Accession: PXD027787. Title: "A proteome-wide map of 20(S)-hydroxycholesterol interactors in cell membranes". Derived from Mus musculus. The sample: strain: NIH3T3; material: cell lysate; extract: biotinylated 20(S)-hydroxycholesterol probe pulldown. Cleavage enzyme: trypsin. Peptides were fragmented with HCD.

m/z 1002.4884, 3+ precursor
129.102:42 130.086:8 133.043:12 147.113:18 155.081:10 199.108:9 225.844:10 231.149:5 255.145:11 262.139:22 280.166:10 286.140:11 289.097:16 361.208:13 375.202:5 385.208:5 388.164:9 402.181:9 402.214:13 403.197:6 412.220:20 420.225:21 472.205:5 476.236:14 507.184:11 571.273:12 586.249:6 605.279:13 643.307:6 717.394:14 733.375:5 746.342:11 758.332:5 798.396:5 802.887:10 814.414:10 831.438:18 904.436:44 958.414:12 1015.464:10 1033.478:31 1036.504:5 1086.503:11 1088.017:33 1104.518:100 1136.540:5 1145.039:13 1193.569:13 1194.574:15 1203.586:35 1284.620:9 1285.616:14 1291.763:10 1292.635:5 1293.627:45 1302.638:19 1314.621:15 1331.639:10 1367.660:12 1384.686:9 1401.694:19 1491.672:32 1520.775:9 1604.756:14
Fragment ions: 147.113 y1 +K, 262.139 y2 +D, 361.208 y3 +V, 476.236 y4 +D, 605.279 y5 +E, 733.375 y6 +K, 904.436 y8 +GN, 1033.478 y9 +E, 1104.518 y10 +A, 1203.586 y11 +V, 1331.639 y12 +Q, 1491.672 y13 +C[+57.0215], 746.342 y13(2+), 1604.756 y14 +I, 802.887 y14(2+), 1088.017 y20(2+), 1145.039 y21(2+) +N, 1194.574 y22(2+) +V, 1293.627 y24(2+) +PT, 420.225 b3 +[+43.0058]-KTF, 717.394 b6 +PTV, 831.438 b7 +N, 1302.638 b12, 1401.694 b13 +V, 129.102 y1-H2O, 130.086 y1-NH3, 1015.464 y9-H2O, 1086.503 y10-H2O, 1314.621 y12-NH3, 255.145 b2-H2O, 402.214 b3-H2O, 403.197 b3-NH3, 814.414 b7-NH3, 1284.620 b12-H2O, 1285.616 b12-NH3, 643.307 b12-NH3(2+), 1384.686 b13-NH3, 199.108 internal-PT, 286.140 internal-PST, 289.097 internal-C[+57.0215]Q, 388.164 internal-C[+57.0215]QV, 402.181 internal-IC[+57.0215]Q, 412.220 internal-PTVN, 472.205 internal-PSTGE, 571.273 internal-PSTGEV, 133.043 immonium C(cam)
Top hit: [+43.0058]-KTFPTVNPSTGEVIC[+57.0215]QVAEGNKEDVDK - very likely
PTMs: carbamylation on the N-terminus and carbamidomethylation on C15; Chemical formula: C127H205N35O47S; Calculated monoisotopic mass: 3004.4448 Da; Share of listed intensity explained: 85%; Backbone bonds with an ion: 18 of 26; Measured neutral mass: 3004.443 Da; Order not shown by the fragments: K1-F3, P4-T5, P8-E12, G20-N21